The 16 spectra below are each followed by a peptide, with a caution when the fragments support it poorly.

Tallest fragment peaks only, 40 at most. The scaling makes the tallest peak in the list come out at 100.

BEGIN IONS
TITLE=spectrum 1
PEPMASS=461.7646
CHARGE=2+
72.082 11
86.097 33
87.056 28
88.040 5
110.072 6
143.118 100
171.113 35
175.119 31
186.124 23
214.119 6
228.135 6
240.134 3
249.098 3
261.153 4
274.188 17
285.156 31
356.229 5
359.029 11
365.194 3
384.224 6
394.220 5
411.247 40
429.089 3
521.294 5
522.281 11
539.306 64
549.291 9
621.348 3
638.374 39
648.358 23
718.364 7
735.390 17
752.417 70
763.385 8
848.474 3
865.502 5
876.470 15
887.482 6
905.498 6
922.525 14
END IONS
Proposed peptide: GLNVQHVR (secure)
Error: +0.2 ppm | Share of listed intensity explained: 86% | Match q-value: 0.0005 | Cleavage: one end was not made by the enzyme | Order taken from the database: none
Fragment ions:
  72.082 imm. V
  86.097 imm. L/I
  87.056 imm. N
  110.072 imm. H
  143.118 a2+
  171.113 b2+
  175.119 y1+
  186.124 int(NV-CO)
  214.119 int(NV)
  228.135 int(LN)
  274.188 y2+
  285.156 b3+
  356.229 a4+
  365.194 int(VQH)
  384.224 b4+
  394.220 y3-NH3+
  411.247 y3+
  521.294 y4-H2O+
  522.281 y4-NH3+
  539.306 y4+
  621.348 y5-NH3+
  638.374 y5+
  735.390 y6-NH3+
  752.417 y6+
  848.474 y7-NH3+
  865.502 y7+
  922.525 precursor+

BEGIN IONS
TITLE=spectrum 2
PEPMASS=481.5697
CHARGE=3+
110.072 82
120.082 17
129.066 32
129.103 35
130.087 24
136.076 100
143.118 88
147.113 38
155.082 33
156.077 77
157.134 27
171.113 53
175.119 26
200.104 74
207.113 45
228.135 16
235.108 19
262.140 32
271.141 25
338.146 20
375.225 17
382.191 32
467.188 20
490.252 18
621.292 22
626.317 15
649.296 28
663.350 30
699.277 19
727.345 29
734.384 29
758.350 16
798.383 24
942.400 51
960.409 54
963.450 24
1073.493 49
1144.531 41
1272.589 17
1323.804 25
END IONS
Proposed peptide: VAGAAIS[+27.9949]SHMDIDK (uncertain); or VAGAAISS[+27.9949]HMDIDK (uncertain)
Fragment ions for the first candidate:
  110.072 imm. H
  129.066 int(AG)
  129.103 y1-H2O+
  130.087 y1-NH3+
  143.118 a2+
  147.113 y1+
  171.113 b2+
  200.104 int(AGA)
  228.135 b3+
  262.140 y2+
  271.141 int(AGAA)
  375.225 y3+
  490.252 y4+
  621.292 y5+
  758.350 y6+
  942.400 y8-H2O+
  960.409 y8+
  1073.493 y9+
  1144.531 y10+
  1272.589 y12+

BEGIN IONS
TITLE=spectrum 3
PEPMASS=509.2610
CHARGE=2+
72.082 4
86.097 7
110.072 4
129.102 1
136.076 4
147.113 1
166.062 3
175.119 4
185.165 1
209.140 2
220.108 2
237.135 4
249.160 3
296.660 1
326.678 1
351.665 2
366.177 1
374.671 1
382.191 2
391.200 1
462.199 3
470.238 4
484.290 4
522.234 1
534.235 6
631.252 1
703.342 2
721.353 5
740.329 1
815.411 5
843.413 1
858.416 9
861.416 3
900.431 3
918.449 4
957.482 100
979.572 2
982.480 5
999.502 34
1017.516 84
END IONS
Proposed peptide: no confident match

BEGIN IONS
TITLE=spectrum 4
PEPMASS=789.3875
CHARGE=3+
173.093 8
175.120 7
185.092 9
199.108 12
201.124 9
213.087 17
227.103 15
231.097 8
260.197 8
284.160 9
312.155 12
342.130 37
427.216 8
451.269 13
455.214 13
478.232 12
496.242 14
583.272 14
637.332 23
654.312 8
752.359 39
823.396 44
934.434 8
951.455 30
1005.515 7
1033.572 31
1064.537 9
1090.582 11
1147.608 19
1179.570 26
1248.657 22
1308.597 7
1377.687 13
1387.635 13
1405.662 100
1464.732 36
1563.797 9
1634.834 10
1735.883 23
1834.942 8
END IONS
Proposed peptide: unassigned

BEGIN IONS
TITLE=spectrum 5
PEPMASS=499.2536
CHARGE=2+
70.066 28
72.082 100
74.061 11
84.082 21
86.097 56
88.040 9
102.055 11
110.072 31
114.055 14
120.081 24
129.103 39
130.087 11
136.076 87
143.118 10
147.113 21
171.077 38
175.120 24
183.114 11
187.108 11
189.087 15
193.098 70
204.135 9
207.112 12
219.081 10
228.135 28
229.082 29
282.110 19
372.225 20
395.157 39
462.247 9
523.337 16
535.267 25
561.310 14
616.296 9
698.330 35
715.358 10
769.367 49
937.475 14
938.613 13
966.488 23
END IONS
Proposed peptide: AGVAYC[+57.0215]LSR via the M+1 peak (secure)
Share of listed intensity explained: 39% | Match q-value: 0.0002 | Order taken from the database: A1-V3, C6-S8
Fragment ions:
  72.082 imm. V
  86.097 imm. L/I
  136.076 imm. Y
  175.120 y1+
  228.135 b3+
  535.267 y4+
  698.330 y5+
  769.367 y6+

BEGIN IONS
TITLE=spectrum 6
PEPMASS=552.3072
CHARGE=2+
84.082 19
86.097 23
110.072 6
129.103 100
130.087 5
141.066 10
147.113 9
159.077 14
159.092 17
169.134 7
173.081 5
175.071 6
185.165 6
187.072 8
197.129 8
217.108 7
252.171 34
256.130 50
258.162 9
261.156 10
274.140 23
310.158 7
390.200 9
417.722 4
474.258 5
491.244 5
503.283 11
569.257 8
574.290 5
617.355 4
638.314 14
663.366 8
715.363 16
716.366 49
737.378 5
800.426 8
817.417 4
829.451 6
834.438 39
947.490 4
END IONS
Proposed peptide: [+27.9949]-IKPVFTENK (probable)
Error: -2.2 ppm | Share of listed intensity explained: 49% | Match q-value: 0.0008 | Order taken from the database: I1-K2
Fragment ions:
  84.082 imm. K-NH3
  86.097 imm. L/I
  129.103 y1-H2O+
  130.087 y1-NH3+
  147.113 y1+
  252.171 b2-H2O+
  261.156 y2+
  390.200 y3+
  417.722 y7++
  491.244 y4+
  574.290 int(PVFTE)
  638.314 y5+
  737.378 y6+
  817.417 y7-NH3+
  834.438 y7+

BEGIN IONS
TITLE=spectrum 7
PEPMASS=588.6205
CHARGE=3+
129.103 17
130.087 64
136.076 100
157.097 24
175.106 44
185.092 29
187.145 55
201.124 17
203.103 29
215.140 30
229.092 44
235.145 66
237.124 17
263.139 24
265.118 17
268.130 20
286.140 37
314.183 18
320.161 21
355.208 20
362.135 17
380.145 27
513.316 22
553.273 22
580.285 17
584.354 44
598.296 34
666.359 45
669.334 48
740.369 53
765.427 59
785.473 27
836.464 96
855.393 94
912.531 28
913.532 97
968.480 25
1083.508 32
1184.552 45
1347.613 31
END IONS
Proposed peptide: TTTLYTDIDAAS[+27.9949]QHAK (probable)
Error: +1.3 ppm | Share of listed intensity explained: 58% | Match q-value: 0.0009 | Order taken from the database: T3-L4, S12-Q13, H14-K16
Fragment ions:
  129.103 y1-H2O+
  130.087 y1-NH3+
  136.076 imm. Y
  175.106 a2+
  185.092 b2-H2O+
  187.145 int(TL-CO)
  201.124 y2-NH3+
  203.103 b2+
  215.140 int(TL)
  237.124 int(YT-CO)
  265.118 int(YT)
  286.140 b3-H2O+
  355.208 y3+
  362.135 int(YTD-H2O)
  380.145 int(YTD)
  580.285 y5-H2O+
  598.296 y5+
  669.334 y6+
  740.369 y7+
  855.393 y8+
  968.480 y9+
  1083.508 y10+
  1184.552 y11+
  1347.613 y12+

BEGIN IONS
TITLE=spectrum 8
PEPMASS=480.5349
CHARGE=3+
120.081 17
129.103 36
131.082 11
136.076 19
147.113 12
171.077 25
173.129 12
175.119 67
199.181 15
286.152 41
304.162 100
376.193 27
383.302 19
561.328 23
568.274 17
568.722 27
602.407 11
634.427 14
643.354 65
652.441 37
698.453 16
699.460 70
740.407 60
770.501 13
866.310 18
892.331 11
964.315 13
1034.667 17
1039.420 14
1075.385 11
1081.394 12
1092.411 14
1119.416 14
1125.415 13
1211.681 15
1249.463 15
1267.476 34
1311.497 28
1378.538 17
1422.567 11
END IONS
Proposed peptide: KWAYETFGDER with a calcium ion in place of two protons (+37.947 Da) (unlocalised) (uncertain)
Fragment ions:
  120.081 imm. F
  136.076 imm. Y
  175.119 y1+
  286.152 y2-H2O+
  304.162 y2+
  568.722 b9++
  1119.416 b9-NH3+
  1125.415 y9+
  1311.497 y10+

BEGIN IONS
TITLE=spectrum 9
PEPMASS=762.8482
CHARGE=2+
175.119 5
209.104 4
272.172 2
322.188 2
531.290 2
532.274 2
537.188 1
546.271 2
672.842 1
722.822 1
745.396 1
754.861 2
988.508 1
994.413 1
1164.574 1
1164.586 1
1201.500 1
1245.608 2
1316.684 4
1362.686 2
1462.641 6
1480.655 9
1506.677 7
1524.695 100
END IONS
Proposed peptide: AGQEEGATVEIGGER with a sodium ion in place of a proton (+21.982 Da) (unlocalised) (uncertain)
Fragment ions:
  175.119 y1+
  531.290 y5+
  537.188 b5+
  988.508 y10+
  994.413 b10+
  1524.695 precursor+

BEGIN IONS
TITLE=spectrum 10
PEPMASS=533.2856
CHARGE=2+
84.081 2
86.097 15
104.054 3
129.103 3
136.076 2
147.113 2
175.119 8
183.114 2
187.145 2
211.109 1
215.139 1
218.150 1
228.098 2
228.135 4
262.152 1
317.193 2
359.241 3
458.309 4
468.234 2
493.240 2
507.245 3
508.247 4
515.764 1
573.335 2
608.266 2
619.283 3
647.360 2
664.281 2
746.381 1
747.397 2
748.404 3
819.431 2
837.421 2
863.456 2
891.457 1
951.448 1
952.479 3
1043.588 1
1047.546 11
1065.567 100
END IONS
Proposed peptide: LNKDDVLAR with a sodium ion in place of a proton (+21.982 Da) (unlocalised) (probable)
Fragment ions:
  84.081 imm. K-NH3
  86.097 imm. L/I
  175.119 y1+
  211.109 b2-NH3+
  228.135 b2+
  359.241 y3+
  458.309 y4+
  468.234 y8-NH3++
  493.240 b4+
  573.335 y5+
  608.266 b5+
  863.456 a8+
  891.457 b8+
  952.479 y8+
  1065.567 precursor+

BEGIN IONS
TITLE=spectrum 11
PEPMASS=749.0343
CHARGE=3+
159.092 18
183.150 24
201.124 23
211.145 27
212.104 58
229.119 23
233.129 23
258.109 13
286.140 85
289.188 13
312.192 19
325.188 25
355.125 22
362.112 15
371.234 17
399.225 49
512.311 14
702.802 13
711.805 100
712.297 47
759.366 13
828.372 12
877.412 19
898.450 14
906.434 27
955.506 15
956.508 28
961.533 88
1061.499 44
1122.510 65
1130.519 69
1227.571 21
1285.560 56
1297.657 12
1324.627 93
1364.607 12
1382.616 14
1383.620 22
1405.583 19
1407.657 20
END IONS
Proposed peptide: DLGLLPLTPPS[+79.9663]PSGNTNSQTR (probable)
Error: +1.0 ppm | Share of listed intensity explained: 51% | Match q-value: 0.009 | Order taken from the database: D1-L2, P6-T8, P9-S11, P12-S13, G14-R21
Fragment ions:
  183.150 int(LP-CO)
  201.124 a2+
  211.145 int(LP)
  229.119 b2+
  286.140 b3+
  312.192 int(PLT)
  362.112 int(PPS[+79.9663])
  399.225 b4+
  512.311 b5+
  702.802 y13-H2O++
  711.805 y13++
  877.412 y8+
  1061.499 y10+
  1130.519 y11-H3PO4+
  1227.571 y12-H3PO4+
  1324.627 y13-H3PO4+
  1405.583 y13-NH3+

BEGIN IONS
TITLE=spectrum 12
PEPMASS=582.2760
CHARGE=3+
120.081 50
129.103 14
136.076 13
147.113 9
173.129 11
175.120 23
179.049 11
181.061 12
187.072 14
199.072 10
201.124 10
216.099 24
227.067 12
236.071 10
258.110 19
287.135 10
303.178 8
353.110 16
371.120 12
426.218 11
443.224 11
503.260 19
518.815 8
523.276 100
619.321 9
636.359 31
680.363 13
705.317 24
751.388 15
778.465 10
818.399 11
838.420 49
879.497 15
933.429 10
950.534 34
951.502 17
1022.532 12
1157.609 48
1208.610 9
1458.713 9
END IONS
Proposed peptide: EDGSFGEALSDLPGHGR via the M+1 peak (secure)
Share of listed intensity explained: 55% | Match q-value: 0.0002 | Order taken from the database: E1-F5, G6-E7, G14-G16
Fragment ions:
  120.081 imm. F
  173.129 int(LS-CO)
  175.120 y1+
  187.072 int(GE)
  201.124 int(LS)
  227.067 b2-H2O+
  258.110 int(GEA)
  371.120 b4-H2O+
  426.218 y4+
  503.260 y10-NH3++
  523.276 y5+
  636.359 y6+
  751.388 y7+
  838.420 y8+
  951.502 y9+
  1022.532 y10+
  1208.610 y12+

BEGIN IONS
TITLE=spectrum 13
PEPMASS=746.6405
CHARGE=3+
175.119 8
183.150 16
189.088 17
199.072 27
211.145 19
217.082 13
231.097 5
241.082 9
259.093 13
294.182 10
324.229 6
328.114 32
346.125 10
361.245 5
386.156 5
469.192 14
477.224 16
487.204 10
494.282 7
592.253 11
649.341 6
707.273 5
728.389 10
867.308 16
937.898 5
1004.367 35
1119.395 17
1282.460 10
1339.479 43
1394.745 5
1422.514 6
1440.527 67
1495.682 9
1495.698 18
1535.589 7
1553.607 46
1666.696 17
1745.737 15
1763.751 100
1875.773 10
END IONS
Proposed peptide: DTEEPLLTGYDHC[+57.0215]DDC[+71.0371]QR (favoured)
Fragment ions:
  175.119 y1+
  183.150 int(PL-CO)
  189.088 a2+
  199.072 b2-H2O+
  211.145 int(PL)
  217.082 b2+
  231.097 int(TE)
  241.082 int(EE-H2O)
  259.093 int(EE)
  324.229 int(PLL)
  328.114 b3-H2O+
  346.125 b3+
  477.224 y3+
  592.253 y4+
  707.273 y5+
  867.308 y6+
  937.898 y15-H2O++
  1004.367 y7+
  1119.395 y8+
  1282.460 y9+
  1339.479 y10+
  1422.514 y11-H2O+
  1440.527 y11+
  1535.589 y12-H2O+
  1553.607 y12+
  1666.696 y13+
  1745.737 y14-H2O+
  1763.751 y14+
  1875.773 y15-NH3+

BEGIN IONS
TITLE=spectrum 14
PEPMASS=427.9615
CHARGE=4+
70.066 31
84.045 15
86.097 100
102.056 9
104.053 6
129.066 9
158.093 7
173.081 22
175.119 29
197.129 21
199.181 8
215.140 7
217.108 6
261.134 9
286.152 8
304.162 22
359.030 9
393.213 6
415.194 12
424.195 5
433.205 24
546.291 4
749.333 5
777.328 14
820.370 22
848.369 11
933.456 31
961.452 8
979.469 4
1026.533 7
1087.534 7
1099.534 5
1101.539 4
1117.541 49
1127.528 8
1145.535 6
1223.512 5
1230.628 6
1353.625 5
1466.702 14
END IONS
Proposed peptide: no reliable match

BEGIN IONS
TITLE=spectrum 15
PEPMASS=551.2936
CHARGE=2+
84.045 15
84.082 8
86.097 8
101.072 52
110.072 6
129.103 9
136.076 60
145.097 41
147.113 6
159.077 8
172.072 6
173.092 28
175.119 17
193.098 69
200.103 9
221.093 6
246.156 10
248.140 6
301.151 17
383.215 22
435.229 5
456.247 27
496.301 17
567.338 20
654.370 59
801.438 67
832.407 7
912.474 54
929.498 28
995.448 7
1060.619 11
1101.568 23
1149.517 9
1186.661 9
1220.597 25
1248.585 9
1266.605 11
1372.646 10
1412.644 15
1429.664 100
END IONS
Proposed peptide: TAQFSALHAR (secure)
Error: -0.0 ppm | Share of listed intensity explained: 55% | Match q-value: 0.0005 | Cleavage: one end was not made by the enzyme | Order taken from the database: T1-A2
Fragment ions:
  84.045 imm. Q-NH3
  86.097 imm. L/I
  101.072 imm. Q
  110.072 imm. H
  145.097 a2+
  159.077 int(SA)
  173.092 b2+
  175.119 y1+
  200.103 int(AQ)
  246.156 y2+
  301.151 b3+
  383.215 y3+
  456.247 y8-H2O++
  496.301 y4+
  567.338 y5+
  654.370 y6+
  801.438 y7+
  912.474 y8-NH3+
  929.498 y8+

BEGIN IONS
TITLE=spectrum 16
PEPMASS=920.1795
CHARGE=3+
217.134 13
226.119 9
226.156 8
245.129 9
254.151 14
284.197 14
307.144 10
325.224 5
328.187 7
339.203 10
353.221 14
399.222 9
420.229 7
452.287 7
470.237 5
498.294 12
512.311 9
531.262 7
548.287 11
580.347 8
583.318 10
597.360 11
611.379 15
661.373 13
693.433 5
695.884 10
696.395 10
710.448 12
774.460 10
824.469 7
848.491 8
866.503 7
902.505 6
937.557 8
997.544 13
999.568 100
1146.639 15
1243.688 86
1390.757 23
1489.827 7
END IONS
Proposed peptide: LAVIDVVSSMPGVVFPFPQIIQIC[+57.0215]K via the M+1 peak (secure)
Share of listed intensity explained: 84% | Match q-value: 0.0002 | Order taken from the database: L1-V3, I4-D5, S8-V13, P18-Q19, C24-K25
Fragment ions:
  217.134 int(FP-CO)
  226.119 int(PQ)
  245.129 int(FP)
  254.151 int(PGV)
  284.197 b3+
  307.144 y2+
  328.187 int(VID)
  339.203 int(PQI)
  353.221 int(PGVV)
  399.222 int(AVID)
  420.229 y3+
  452.287 int(PQII)
  512.311 b5+
  531.262 y4-NH3+
  548.287 y4+
  580.347 int(PQIIQ)
  611.379 b6+
  661.373 y5+
  693.433 int(PQIIQI)
  695.884 y11++
  710.448 b7+
  774.460 y6+
  866.503 b9-H2O+
  997.544 b10-H2O+
  999.568 y8+
  1146.639 y9+
  1243.688 y10+
  1390.757 y11+
  1489.827 y12+

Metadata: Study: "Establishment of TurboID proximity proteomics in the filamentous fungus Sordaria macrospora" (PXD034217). The analysed material came from Sordaria macrospora. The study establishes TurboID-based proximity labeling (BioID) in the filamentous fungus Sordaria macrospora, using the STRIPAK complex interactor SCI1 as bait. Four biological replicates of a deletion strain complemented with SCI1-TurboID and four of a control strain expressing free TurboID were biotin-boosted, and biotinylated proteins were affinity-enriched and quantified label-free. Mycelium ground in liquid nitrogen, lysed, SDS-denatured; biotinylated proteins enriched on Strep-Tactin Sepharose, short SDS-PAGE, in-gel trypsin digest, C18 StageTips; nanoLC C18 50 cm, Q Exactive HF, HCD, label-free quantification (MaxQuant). enzyme=trypsin. For these measurements the instrument was Q Exactive HF. Note that fragments of known charge are reported as if singly charged.